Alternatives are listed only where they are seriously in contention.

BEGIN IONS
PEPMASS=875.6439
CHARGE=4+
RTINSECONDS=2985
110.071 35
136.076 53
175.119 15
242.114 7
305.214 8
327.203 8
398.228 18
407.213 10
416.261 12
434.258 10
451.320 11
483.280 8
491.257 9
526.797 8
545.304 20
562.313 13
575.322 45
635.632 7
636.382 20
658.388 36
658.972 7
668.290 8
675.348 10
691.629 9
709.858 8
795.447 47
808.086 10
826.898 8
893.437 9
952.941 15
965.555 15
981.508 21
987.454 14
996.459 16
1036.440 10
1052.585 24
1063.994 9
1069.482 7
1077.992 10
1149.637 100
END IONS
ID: [+304.2071]-EQHNVS[+79.9663]PRDS[+79.9663]AEGNDSYPSGIHLELQR
Estimated confidence: 45%
Competing matches: [+304.2071]-EQHNVS[+79.9663]PRDSAEGNDS[+79.9663]YPSGIHLELQR (prob. 45%); [+304.2071]-EQHNVS[+79.9663]PRDSAEGNDSY[+79.9663]PSGIHLELQR (prob. 5%)
The doubt is over which residue is modified.
Observed mass: 3498.546 Da
Annotated peaks for the first candidate: 110.071: immonium H; 136.076: immonium Y; 175.119: y(1); 242.114: int(PSG); 305.214: tag ion; 398.228: y(6)^2; 407.213: b(4)^2; 416.261: y(3); 434.258: b(1); 483.280: y(8)^2; 491.257: b(6)-H3PO4^2; 526.797: y(9)^2; 545.304: y(4); 562.313: b(2); 575.322: y(10)^2; 658.388: y(5); 675.348: b(9)-H3PO4^2; 795.447: y(6); 965.555: y(8); 981.508: b(6)-H3PO4; 1052.585: y(9); 1149.637: y(10)

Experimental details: The sample material stems from Homo sapiens. The sample: strain: HEC-50B; material: cells; time: 12 days culture; extract: phosphopeptides (Fe-NTA enrichment); mixed conditions: wild type and MAPK14 knockout, 2D monolayer and 3D spheroid; fraction: 4. The digest was prepared with trypsin. The measurements used Orbitrap Exploris 480 as the mass spectrometer and HCD for fragmentation.